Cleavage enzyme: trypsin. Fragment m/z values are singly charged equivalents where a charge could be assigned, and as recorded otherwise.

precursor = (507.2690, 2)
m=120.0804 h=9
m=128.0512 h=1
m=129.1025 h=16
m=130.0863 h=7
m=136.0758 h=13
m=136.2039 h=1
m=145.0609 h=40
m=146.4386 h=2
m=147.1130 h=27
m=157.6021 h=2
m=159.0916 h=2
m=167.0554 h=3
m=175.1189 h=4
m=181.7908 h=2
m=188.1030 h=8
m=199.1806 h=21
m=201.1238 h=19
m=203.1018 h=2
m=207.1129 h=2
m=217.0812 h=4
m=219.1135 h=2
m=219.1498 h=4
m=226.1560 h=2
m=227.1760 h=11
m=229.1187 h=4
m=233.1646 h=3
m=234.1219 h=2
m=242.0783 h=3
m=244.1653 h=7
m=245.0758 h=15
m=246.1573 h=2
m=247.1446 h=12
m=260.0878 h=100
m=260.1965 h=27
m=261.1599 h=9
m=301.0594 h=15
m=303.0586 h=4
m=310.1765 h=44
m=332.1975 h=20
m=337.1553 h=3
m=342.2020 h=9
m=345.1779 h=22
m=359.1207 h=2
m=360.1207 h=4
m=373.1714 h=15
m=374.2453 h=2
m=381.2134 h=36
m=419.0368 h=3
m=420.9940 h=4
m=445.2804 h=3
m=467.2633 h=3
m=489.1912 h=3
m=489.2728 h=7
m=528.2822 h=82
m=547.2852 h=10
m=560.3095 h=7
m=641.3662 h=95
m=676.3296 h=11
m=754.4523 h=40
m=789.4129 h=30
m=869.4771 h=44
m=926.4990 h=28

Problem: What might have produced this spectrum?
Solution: {"SGDIIFAYK": 0.99}

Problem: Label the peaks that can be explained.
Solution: 260.0878 = b3, 641.3662 = y5, 528.2822 = y4, 310.1765 = y2, 869.4771 = y7, 145.0609 = b2, 754.4523 = y6, 381.2134 = y3, 926.4990 = y8, 147.1130 = y1, 345.1779 = a4, 199.1806 = II-CO internal, 332.1975 = IFA internal, 201.1238 = DI-CO internal, 129.1025 = y1-H2O, 373.1714 = b4, 136.0758 = Y immonium, 227.1760 = II internal, 261.1599 = IF internal, 342.2020 = DII internal, 120.0804 = F immonium, 489.2728 = DIIF internal, 130.0863 = y1-NH3, 229.1187 = DI internal, 445.2804 = IIFA internal, 233.1646 = IF-CO internal, 242.0783 = b3-H2O, 374.2453 = IIF internal, 219.1135 = FA internal

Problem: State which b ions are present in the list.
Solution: b2, b3 and b4.

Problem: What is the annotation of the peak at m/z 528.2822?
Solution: The peak at m/z 528.2822 belongs to y4, i.e. the last 4 residues (FAYK), charge 1+.

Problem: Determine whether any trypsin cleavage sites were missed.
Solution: No missed cleavages.

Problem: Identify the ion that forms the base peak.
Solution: m/z 260.0878, ion b3, the first 3 residues (SGD), charge 1+.